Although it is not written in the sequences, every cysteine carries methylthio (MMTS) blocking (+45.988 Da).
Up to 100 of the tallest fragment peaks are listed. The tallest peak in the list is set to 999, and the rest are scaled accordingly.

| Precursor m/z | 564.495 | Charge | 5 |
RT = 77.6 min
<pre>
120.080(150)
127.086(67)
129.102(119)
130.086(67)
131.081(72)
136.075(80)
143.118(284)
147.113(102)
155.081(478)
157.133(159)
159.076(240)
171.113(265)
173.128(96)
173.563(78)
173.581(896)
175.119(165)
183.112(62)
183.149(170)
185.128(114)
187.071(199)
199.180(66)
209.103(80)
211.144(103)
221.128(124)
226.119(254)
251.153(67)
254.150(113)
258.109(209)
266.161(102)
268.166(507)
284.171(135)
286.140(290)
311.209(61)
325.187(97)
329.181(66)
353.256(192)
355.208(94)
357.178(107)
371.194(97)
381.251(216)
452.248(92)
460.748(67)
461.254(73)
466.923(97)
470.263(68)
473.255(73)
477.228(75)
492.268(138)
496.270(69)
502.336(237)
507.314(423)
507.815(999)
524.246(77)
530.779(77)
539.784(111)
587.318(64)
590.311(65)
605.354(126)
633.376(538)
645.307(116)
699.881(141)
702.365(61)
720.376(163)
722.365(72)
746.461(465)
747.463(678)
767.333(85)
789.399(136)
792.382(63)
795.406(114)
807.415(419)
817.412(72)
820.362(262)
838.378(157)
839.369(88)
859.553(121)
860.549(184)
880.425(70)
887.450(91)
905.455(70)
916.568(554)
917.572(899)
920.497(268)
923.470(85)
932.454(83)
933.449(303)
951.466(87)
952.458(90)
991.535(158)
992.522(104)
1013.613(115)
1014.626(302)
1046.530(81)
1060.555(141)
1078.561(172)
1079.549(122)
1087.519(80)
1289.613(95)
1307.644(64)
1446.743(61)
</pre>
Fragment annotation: nothing assigned
Candidate: unassigned
Observed mass: 2817.439 Da

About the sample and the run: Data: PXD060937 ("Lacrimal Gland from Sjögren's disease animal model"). Sample species: Mus musculus. Recorded for this sample: material: lacrimal gland; strain: BALB/c; health: healthy control; time: 38 weeks of age; extract: urea lysate, S-Trap tryptic digest. The digesting enzyme was trypsin. Tandem mass spectra were obtained on Orbitrap Fusion ETD by means of HCD fragmentation.